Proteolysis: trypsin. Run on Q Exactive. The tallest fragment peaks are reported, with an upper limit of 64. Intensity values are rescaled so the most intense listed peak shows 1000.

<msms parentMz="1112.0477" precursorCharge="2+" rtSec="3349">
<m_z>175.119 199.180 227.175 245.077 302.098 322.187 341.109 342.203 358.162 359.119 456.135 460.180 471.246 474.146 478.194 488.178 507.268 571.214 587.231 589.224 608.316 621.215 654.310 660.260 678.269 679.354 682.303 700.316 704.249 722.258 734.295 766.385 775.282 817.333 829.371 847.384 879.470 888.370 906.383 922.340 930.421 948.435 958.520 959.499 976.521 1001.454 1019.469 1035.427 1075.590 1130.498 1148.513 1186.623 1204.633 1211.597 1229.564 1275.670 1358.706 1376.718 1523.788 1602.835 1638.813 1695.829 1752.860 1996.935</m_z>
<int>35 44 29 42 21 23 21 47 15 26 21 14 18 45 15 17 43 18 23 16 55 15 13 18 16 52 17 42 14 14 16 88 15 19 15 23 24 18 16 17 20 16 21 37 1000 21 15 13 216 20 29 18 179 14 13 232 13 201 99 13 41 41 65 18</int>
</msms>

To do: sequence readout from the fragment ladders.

The precursor sits at m/z 1112.0477 with charge 2+, so the neutral mass is 2222.081 Da.

y-ion ladder, read starting at the C-terminus, from H2O plus a proton (19.018):
y1 175.119: +156.101 = R
y2 322.187: +147.068 = F
y4 507.268: +185.081 = a gap that may be A + N, or G + Q (this step gives no order)
y5 608.316: +101.048 = T
y6 679.354: +71.038 = A
y7 766.385: +87.031 = S
y8 879.470: +113.085 = L/I
y9 976.521: +97.051 = P
y10 1075.590: +99.069 = V
y11 1204.633: +129.043 = E
y12 1275.670: +71.037 = A
y13 1376.718: +101.048 = T
y14 1523.788: +147.070 = F
y15 1638.813: +115.025 = D
y16 1695.829: +57.016 = G
y17 1752.860: +57.031 = G
y19 1996.935: +244.075 = a gap that may be D + E, or M(+15.99) + P (this step gives no order)
What remains between the final y ion and the whole peptide (MH+)? 226.15 = perhaps L/I + L/I

With a proton (1.007) as the starting point, the b ladder from the N-terminus reads:
b2 227.175: +226.168 = perhaps L/I + L/I
b3 342.203: +115.028 = D
b4 471.246: +129.043 = E
b 700.316: +229.070 = a gap that may be D + N (this step gives no order)
b 847.384: +147.068 = F
b 948.435: +101.051 = T
b 1019.469: +71.034 = A
b 1148.513: +129.044 = E

Putting the steps together: <226.168>DEGGDFTAEVPLSAT<185.081>FR. This is not a full sequence. L stands for leucine or isoleucine, which have the same mass.

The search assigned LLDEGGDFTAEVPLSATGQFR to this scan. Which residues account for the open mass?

LL weighs 226.168, for the gap of 226.168.
GQ weighs 185.080, for the gap of 185.081.
The whole peptide comes to 2222.086 Da, against 2222.081 measured.

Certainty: 99%
Interpreted peaks: y1 at 175.12; y2 at 322.19; y4 at 507.27; y5 at 608.32; y6 at 679.35; y7 at 766.39; y8 at 879.47; y9 at 976.52; y10 at 1075.59; y11 at 1204.63; y12 at 1275.67; y13 at 1376.72; y14 at 1523.79; y15 at 1638.81; y16 at 1695.83; y17 at 1752.86; y19 at 1996.94; b2 at 227.18; b3 at 342.20; b4 at 471.25; b7 at 700.32; b8 at 847.38; b9 at 948.44; b10 at 1019.47; b11 at 1148.51; y9-H2O at 958.52; y9-NH3 at 959.50; y11-H2O at 1186.62; y13-H2O at 1358.71; b7-H2O at 682.30; b8-H2O at 829.37; b9-H2O at 930.42; b10-H2O at 1001.45; b11-H2O at 1130.50; b12-H2O at 1229.56; a2 at 199.18; int(DE) at 245.08; int(DEG) at 302.10; int(LDE) at 358.16; int(DEGG) at 359.12